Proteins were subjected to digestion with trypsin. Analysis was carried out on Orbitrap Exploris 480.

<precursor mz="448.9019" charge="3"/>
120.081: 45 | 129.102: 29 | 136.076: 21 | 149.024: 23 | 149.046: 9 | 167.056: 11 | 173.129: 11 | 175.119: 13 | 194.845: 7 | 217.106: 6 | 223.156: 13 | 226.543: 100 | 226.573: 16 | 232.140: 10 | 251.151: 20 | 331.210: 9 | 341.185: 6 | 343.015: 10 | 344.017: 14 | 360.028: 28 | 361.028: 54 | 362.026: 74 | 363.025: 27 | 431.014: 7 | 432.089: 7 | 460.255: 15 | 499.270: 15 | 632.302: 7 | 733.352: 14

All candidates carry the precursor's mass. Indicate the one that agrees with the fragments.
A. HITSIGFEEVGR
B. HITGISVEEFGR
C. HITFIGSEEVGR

Result: C, HITFIGSEEVGR. b and y ions that find a matching peak: 5 for A, 3 for B and 7 for C.

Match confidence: 99%
Peak labels:
mz,ion
120.081,Imm-F
251.151,b2
460.255,y4
499.270,b4
733.352,y7
175.119,y1
223.156,a2
232.140,y2
331.210,y3